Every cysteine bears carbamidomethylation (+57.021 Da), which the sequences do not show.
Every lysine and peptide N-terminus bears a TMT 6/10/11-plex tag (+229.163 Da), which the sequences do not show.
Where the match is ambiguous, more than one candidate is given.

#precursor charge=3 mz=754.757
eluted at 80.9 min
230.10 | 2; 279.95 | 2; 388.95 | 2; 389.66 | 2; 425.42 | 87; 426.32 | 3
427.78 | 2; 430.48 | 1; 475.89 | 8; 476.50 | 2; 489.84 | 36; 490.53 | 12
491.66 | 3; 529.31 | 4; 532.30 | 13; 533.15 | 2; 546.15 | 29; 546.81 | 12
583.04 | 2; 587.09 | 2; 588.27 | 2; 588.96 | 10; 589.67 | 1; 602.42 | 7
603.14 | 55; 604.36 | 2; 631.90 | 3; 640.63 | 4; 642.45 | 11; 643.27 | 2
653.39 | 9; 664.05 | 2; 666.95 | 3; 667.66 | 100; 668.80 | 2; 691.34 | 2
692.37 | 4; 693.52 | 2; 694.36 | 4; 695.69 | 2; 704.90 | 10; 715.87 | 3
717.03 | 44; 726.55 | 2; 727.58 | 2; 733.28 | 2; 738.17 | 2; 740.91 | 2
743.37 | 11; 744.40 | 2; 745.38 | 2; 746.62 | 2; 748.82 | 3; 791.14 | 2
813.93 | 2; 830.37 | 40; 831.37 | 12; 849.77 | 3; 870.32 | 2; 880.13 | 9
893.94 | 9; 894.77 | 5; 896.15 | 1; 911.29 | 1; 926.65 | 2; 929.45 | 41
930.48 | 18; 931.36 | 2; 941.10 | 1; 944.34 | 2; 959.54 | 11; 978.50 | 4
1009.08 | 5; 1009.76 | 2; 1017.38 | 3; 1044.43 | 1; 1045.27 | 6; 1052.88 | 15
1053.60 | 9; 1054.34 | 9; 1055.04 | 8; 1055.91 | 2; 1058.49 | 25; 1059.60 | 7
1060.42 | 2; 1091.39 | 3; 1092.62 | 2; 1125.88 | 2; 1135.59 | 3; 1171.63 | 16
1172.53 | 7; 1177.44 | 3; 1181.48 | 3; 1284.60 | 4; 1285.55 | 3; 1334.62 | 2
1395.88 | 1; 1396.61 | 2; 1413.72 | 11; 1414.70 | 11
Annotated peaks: 667.66 = b7++, 425.42 = b3++, 603.14 = b6++, 717.03 = b8++, 929.45 = y9, 830.37 = y8, 489.84 = b4++, 546.15 = b5++, 1058.49 = y10, 930.48 = y9 M+1, 1171.63 = y11, 831.37 = y8 M+1, 743.37 = y7, 1413.72 = y13, 1414.70 = y13 M+1, 959.54 = b13++, 893.94 = b12++, 1059.60 = y10 M+1, 1172.53 = y11 M+1, 1009.08 = b14++, 978.50 = b4, 1284.60 = y12, 1285.55 = y12 M+1, 744.40 = y7 M+1
Assignment: KFDEILEVSD(-h2o)GIMVAR (60%); alternatively KFDEILEVS(-h2o)DGIMVAR (30%)
Protein match: Pyruvate kinase (Pklr, G3X925) | Taxon: Mus musculus | Measured neutral mass: 2261.249 Da

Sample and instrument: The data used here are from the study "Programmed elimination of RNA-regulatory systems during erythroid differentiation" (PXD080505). The study covers Homo sapiens and Mus musculus. Conditions of this sample: material: sorted blood reticulocytes; method: TMT multiplexed, SPS-MS3 with FAIMS; fraction: BPRP fraction 08. The protease here was trypsin. Frag. method: CID. Fragment tolerance: 0.5 m/z.